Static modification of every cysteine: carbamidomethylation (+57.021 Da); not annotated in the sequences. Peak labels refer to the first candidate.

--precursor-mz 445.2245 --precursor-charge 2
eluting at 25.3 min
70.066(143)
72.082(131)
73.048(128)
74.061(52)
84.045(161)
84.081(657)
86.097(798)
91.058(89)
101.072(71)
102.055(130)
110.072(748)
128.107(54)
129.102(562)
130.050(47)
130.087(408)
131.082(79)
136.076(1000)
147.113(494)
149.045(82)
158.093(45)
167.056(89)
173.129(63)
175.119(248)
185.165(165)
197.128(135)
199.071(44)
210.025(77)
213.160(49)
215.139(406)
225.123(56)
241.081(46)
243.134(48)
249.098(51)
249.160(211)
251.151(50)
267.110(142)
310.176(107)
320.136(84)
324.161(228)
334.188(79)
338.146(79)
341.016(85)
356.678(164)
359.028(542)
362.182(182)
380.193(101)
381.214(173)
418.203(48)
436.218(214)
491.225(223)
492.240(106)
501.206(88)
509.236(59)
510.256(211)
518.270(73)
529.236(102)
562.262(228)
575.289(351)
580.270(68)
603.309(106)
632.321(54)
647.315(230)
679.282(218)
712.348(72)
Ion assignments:
imm E-H2O 84.045
imm K-NH3 84.081
imm L/I 86.097
a1 102.055
imm H 110.072
y1-H2O 129.102
y1-NH3 130.087
imm Y 136.076
y1 147.113
a2 215.139
b2-H2O 225.123
b2 243.134
internal HE-H2O 249.098
internal LH 251.151
internal HE 267.110
y2 310.176
internal HEA-H2O 320.136
y5++ 324.161
internal HEA 338.146
b3-H2O 362.182
b3 380.193
y3 381.214
precursor-H2O++ 436.218
b4-H2O 491.225
y4-H2O 492.240
internal HEAY 501.206
b4 509.236
y4 510.256
b5-H2O 562.262
b5 580.270
y5 647.315
Putative peptide: ELHEAYK (0.99)
Elemental formula: C40H60N10O13
Error: +0.4 ppm
Explained intensity: 67%
Backbone bonds with an ion: 5 of 6
Precursor neutral mass: 888.434 Da
Order taken from the database: E1-L2

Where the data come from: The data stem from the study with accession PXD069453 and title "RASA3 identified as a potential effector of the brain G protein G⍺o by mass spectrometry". The biological material was derived from Mus musculus. Recorded for this sample: material: whole brain lysate immunoprecipitate; treatment: control IgG IP; extract: gel plug in-gel tryptic digest. Proteins were proteolysed with trypsin. Instrument for these spectra: Q Exactive Plus.